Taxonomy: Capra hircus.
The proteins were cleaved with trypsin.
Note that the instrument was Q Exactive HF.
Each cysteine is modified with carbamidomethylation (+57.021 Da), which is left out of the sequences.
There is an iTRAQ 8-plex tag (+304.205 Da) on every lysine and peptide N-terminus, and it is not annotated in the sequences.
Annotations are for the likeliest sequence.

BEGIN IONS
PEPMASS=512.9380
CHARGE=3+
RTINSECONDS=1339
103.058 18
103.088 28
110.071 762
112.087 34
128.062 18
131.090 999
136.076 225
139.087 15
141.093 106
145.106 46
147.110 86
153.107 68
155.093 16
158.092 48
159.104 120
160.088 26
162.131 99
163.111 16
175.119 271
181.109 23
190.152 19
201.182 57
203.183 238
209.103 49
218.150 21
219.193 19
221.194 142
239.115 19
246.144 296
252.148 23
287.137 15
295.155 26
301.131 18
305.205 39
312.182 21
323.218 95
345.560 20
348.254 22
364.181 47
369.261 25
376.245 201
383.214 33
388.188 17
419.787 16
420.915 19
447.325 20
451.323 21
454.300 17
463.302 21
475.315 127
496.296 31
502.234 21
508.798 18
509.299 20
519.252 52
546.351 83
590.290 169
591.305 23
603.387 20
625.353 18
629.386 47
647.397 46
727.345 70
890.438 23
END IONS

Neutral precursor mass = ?
1535.792 Da. Working: subtract the proton mass 1.00728 from the m/z, then multiply by 3.

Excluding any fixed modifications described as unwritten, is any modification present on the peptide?
No, there is none to report.

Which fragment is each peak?
y1 = 175.119 | y4 = 519.252 | y5 = 590.290 | y6 = 727.345 | y6(2+) = 364.181 | b1 = 376.245 | b2 = 475.315 | b3 = 546.351 | b4 = 647.397 | y1-NH3 = 158.092 | y2-NH3 = 287.137 | y3-NH3 = 388.188 | y4-NH3 = 502.234 | b4-H2O = 629.386 | a1 = 348.254 | a2 = 447.325 | internal HA-CO = 181.109 | internal HA = 209.103 | imm. H = 110.071 | imm. R-NH3 = 112.087 | imm. Y = 136.076

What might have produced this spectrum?
AVATYHANTER, very high, 99%

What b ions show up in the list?
b1, b2, b3 and b4.